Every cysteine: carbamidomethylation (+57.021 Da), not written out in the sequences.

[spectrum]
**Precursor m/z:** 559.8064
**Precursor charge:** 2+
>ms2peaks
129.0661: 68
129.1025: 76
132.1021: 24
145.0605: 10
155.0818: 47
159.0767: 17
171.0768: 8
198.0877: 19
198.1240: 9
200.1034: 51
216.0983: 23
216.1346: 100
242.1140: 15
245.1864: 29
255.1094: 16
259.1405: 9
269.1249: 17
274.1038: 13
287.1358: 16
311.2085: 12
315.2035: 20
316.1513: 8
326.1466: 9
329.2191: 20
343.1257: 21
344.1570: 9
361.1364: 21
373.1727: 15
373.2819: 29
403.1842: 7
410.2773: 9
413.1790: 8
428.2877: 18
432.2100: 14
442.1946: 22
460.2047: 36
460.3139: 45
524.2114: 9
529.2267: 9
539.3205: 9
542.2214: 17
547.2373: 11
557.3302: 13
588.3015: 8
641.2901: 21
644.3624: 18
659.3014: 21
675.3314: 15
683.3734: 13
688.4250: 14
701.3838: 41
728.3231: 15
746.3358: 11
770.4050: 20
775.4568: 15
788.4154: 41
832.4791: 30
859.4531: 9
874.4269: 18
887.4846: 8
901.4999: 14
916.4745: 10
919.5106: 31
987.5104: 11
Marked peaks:
* 132.1021 = y1
* 245.1864 = y2
* 373.2819 = y3
* 460.3139 = y4
* 688.4250 = y6
* 775.4568 = y7
* 832.4791 = y8
* 919.5106 = y9
* 129.0661 = b2
* 200.1034 = b3
* 287.1358 = b4
* 344.1570 = b5
* 659.3014 = b8
* 746.3358 = b9
* 874.4269 = b10
* 987.5104 = b11
* 901.4999 = y9-H2O
* 269.1249 = b4-H2O
* 326.1466 = b5-H2O
* 413.1790 = b6-H2O
* 542.2214 = b7-H2O
* 641.2901 = b8-H2O
* 728.3231 = b9-H2O
* 259.1405 = a4
* 198.0877 = int. GAS-H2O
* 216.0983 = int. GAS
* 274.1038 = int. GSE
* 311.2085 = int. SKI-H2O
* 315.2035 = int. VSK
* 316.1513 = int. SEV
* 329.2191 = int. SKI
* 361.1364 = int. SGSE
* 373.1727 = int. GSEV
* 403.1842 = int. SEVS
* 428.2877 = int. VSKI
What it could be:
- AGASGSEVSKIL (firm, 99%)
Mods: none
Theoretical neutral mass: 1117.5979 Da
Share of listed intensity explained: 52%
Protein match: ATP synthase subunit alpha, mitochondrial (atp-1, Q9XXK1)
Residues: 29-40
Protein's organism: Caenorhabditis elegans
Precursor neutral mass: 1117.598 Da
Peptide ends: one end was not made by the enzyme

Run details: Organism(s): Caenorhabditis elegans. Experimental condition: strain: syp-4::ha(ie29); gfp::cosa-1(meIs8); genotype: HA-tagged SYP-4, GFP-tagged COSA-1; material: meiotic nuclei from germline; time: young adult (48 hours after L1); medium: peptone-enriched nematode growth medium with E. coli OP50; treatment: bait: anti-HA antibody (SYP-4::HA); extract: anti-HA immunoprecipitation, in-gel digestion. Proteins were digested with chymotrypsin.